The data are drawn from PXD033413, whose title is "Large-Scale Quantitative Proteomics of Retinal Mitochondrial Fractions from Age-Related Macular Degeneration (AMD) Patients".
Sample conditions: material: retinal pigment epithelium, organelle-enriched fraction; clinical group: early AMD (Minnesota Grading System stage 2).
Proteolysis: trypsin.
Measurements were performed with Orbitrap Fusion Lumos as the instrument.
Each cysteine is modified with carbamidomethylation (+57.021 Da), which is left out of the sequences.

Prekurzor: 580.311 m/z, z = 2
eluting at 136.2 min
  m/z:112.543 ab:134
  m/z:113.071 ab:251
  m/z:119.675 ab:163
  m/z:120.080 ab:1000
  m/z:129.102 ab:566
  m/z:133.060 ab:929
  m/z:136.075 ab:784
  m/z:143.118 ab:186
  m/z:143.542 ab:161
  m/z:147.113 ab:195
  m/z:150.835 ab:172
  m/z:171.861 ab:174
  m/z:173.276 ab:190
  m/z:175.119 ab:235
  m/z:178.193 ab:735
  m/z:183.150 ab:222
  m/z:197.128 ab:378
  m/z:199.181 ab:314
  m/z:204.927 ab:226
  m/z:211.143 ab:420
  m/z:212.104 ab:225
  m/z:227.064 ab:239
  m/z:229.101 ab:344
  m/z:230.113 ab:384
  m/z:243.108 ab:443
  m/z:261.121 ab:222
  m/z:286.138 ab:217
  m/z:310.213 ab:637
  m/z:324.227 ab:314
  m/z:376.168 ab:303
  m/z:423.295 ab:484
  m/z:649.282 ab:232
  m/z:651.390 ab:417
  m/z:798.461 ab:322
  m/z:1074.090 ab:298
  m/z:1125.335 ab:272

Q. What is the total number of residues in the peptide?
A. 10 residues in total.

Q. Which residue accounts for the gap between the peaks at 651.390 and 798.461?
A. The residue mass of phenylalanine (F) is 147.068, which matches the gap of 147.071.

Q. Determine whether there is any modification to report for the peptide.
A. No, nothing to report.

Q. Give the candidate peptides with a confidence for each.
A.
* VPIIPMFTQN [99%]

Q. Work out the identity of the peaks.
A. [(120.080, "immonium F"), (133.060, "y1+"), (310.213, "b3+"), (423.295, "b4+"), (243.108, "y2-H2O+"), (651.390, "b6+"), (197.128, "b2+"), (798.461, "b7+"), (324.227, "internal PII"), (376.168, "internal PMF"), (261.121, "y2+")]

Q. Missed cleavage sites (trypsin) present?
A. There are none.

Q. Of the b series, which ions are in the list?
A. b2, b3, b4, b6 and b7.

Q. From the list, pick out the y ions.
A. y1 and y2.

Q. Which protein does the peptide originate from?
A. DGAT1/2-independent enzyme synthesizing storage lipids (TMEM68, Q96MH6), residues 229 to 238.